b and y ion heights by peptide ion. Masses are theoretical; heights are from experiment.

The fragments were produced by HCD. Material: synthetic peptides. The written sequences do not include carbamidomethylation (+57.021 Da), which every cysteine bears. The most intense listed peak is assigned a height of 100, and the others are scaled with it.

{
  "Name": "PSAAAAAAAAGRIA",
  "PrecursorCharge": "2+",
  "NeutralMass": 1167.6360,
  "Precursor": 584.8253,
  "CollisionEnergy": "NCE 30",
  "mzs": [700.410, 771.447, 842.484, 629.373, 327.166, 256.129, 558.336, 185.092, 398.203, 469.241, 984.559, 1071.591, 536.299, 913.521, 540.278, 487.299, 416.262, 483.759, 611.315],
  "intensities": [100, 92, 82, 75, 73, 62, 62, 53, 53, 48, 42, 38, 35, 33, 32, 27, 18, 18, 15],
  "ion": ["y8", "y9", "y10", "y7", "b4", "b3", "y6", "b2", "b5", "b6", "y12", "y13", "y13^2+", "y11", "b7", "y5", "y4", "b12^2+", "b8"]
}

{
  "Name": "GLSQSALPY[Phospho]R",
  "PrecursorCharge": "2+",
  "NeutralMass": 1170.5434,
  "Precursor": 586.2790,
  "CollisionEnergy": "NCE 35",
  "mzs": [515.201, 786.355, 628.285, 699.323, 175.119, 171.113, 1001.445, 258.145, 418.149],
  "intensities": [100, 83, 50, 45, 22, 21, 13, 7, 3],
  "ion": ["y3", "y6", "y4", "y5", "y1", "b2", "y8", "b3", "y2"]
}

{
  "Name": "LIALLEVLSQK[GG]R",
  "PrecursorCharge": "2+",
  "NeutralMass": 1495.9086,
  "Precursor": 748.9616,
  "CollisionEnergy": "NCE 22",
  "mzs": [632.347, 745.432, 752.492, 973.543, 844.500, 865.576, 635.878, 1086.627, 411.297, 175.119, 524.381, 298.213, 417.257, 545.315, 653.423, 952.608, 600.359, 1322.804, 227.175, 1270.748, 1199.711],
  "intensities": [100, 75, 74, 68, 52, 50, 47, 45, 42, 28, 27, 26, 25, 25, 22, 19, 17, 17, 10, 10, 8],
  "ion": ["y4", "y5", "b7", "y7", "y6", "b8", "y10^2+", "y8", "b4", "y1", "b5", "b3", "y2", "y3", "b6", "b9", "y9^2+", "b11", "b2", "y10", "y9"]
}

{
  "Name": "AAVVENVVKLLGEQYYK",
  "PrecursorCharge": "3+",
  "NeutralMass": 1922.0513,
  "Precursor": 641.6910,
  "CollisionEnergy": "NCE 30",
  "mzs": [787.362, 900.446, 242.150, 1013.530, 143.081, 841.462, 310.176, 791.927, 727.406, 147.113, 470.261, 341.218, 601.298, 730.341, 473.239, 890.996, 910.536, 926.514, 1023.620, 1453.805, 450.727, 571.316, 670.385, 455.771],
  "intensities": [100, 53, 44, 40, 26, 18, 16, 16, 14, 13, 12, 11, 10, 10, 8, 6, 5, 4, 4, 4, 3, 3, 3, 2],
  "ion": ["y6", "y7", "b3", "y8", "b2", "y14^2+", "y2", "y13^2+", "y12^2+", "y1", "b5", "b4", "y4", "y5", "y3", "y15^2+", "b9", "y16^2+", "b10", "y12", "y7^2+", "y9^2+", "y11^2+", "b9^2+"]
}

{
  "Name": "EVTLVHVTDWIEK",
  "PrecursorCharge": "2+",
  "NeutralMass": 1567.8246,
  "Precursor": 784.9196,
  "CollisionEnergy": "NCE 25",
  "mzs": [1027.521, 670.864, 575.319, 443.250, 791.393, 890.462, 1126.589, 276.155, 994.520, 330.166, 679.377, 514.264, 542.318, 778.446, 147.113, 620.340, 1180.600, 1422.726, 1293.684, 229.118, 563.798, 1239.673, 720.398, 1340.721, 389.239, 690.346, 879.493, 590.803, 711.867],
  "intensities": [100, 47, 36, 34, 34, 33, 33, 25, 24, 23, 22, 19, 19, 18, 17, 14, 13, 12, 11, 10, 10, 10, 8, 8, 7, 5, 3, 2, 2],
  "ion": ["y8", "y11^2+", "y4", "b4", "y6", "y7", "y9", "y2", "b9", "b3", "b6", "y8^2+", "b5", "b7", "y1", "y10^2+", "b10", "b12", "b11", "b2", "y9^2+", "y10", "y12^2+", "y11", "y3", "y5", "b8", "b10^2+", "b12^2+"]
}

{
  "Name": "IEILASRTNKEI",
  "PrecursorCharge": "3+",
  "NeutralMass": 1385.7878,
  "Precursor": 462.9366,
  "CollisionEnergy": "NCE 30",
  "mzs": [243.134, 516.296, 572.838, 918.500, 459.754, 637.359, 847.463, 424.235, 628.354, 1031.584, 760.431, 356.218, 380.719],
  "intensities": [100, 97, 94, 82, 76, 59, 48, 31, 27, 26, 21, 14, 6],
  "ion": ["b2", "y9^2+", "y10^2+", "y8", "y8^2+", "y11^2+", "y7", "y7^2+", "b11^2+", "y9", "y6", "b3", "y6^2+"]
}

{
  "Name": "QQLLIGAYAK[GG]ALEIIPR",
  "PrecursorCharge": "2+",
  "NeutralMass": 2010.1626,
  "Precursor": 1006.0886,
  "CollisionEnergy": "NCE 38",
  "mzs": [1415.801, 1528.885, 370.208, 1287.742, 257.124, 1124.679, 272.172, 1358.779, 1641.969, 1053.641, 811.504, 498.340, 483.293, 385.256, 627.382, 740.466, 175.119, 1755.053, 636.359, 596.377, 724.435],
  "intensities": [100, 41, 32, 29, 28, 23, 20, 18, 17, 15, 14, 13, 9, 8, 7, 7, 6, 6, 4, 2, 2],
  "ion": ["y12", "y13", "b3", "y10", "b2", "y9", "y2", "y11", "y14", "y8", "y7", "y4", "b4", "y3", "y5", "y6", "y1", "y15", "b11^2+", "b5", "b7"]
}

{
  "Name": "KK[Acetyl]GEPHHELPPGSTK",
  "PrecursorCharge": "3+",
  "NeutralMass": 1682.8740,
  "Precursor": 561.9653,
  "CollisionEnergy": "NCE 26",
  "mzs": [600.312, 778.397, 483.256, 586.320, 719.383, 485.272, 493.246, 549.788, 693.344, 828.446, 699.404, 428.725, 147.113, 414.727, 718.868, 769.392, 248.160],
  "intensities": [100, 73, 68, 54, 48, 36, 36, 36, 31, 26, 23, 12, 9, 9, 9, 7, 6],
  "ion": ["y11^2+", "y14^2+", "y9^2+", "y6", "b6", "b4", "b8^2+", "b9^2+", "y13^2+", "y8", "y7", "b7^2+", "y1", "y8^2+", "b13^2+", "b14^2+", "y2"]
}

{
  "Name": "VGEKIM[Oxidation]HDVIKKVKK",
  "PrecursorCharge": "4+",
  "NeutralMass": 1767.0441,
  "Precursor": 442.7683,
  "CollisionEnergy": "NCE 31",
  "mzs": [556.999, 147.113, 463.724, 494.978, 677.916, 275.208, 421.813, 502.371, 630.466, 374.276, 547.856, 741.963, 537.992, 621.374, 157.097, 697.895, 479.326, 743.550, 541.320, 842.619, 315.737, 372.279, 452.279, 513.258, 527.319, 926.440, 251.689, 406.210, 957.646],
  "intensities": [100, 21, 12, 12, 11, 8, 8, 8, 8, 7, 7, 7, 6, 6, 5, 5, 4, 4, 3, 3, 2, 2, 2, 2, 2, 2, 1, 1, 1],
  "ion": ["y14^3+", "y1", "b8^2+", "y12^3+", "y11^2+", "y2", "y7^2+", "y4", "y5", "y3", "y9^2+", "y12^2+", "y13^3+", "y10^2+", "b2", "b12^2+", "y8^2+", "y6", "b14^3+", "y7", "y5^2+", "y6^2+", "y11^3+", "b9^2+", "b5", "b8", "y4^2+", "b7^2+", "y8"]
}